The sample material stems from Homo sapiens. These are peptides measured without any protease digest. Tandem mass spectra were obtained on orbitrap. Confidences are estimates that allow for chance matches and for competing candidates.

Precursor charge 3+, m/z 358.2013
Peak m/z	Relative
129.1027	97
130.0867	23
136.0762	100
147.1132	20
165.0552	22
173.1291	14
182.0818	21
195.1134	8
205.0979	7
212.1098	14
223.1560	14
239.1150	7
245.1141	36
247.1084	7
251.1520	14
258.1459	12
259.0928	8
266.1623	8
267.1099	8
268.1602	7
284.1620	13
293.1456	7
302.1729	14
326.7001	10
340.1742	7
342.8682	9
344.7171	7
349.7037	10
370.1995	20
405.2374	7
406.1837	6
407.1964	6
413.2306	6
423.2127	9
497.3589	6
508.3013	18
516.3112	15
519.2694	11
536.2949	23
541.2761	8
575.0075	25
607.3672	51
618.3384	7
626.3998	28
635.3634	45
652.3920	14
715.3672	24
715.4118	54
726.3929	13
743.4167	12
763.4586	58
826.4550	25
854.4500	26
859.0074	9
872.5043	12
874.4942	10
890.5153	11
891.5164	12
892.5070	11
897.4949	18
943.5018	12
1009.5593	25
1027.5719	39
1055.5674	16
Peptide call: HERIVKQY (prob. 0.99)
Formula: C48H77N15O13
Calculated monoisotopic mass: 1071.5825 Da
Precursor error: -0.4 ppm
Bonds covered: 6 of 7
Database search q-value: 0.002
Protein: Coiled-coil and C2 domain-containing protein 1A (CC2D1A, Q6P1N0)
Position in protein: 378-385
Taxon: Homo sapiens
Matched peaks:
m/z 136.0762: imm(Y)
m/z 182.0818: y1
m/z 212.1098: b3^2+
m/z 239.1150: a2
m/z 267.1099: b2
m/z 406.1837: b3-17
m/z 423.2127: b3
m/z 497.3589: RIVK internal
m/z 508.3013: a4
m/z 519.2694: b4-17
m/z 536.2949: b4
m/z 607.3672: a5
m/z 618.3384: b5-17
m/z 635.3634: b5
m/z 763.4586: b6
m/z 874.4942: b7-17
m/z 891.5164: b7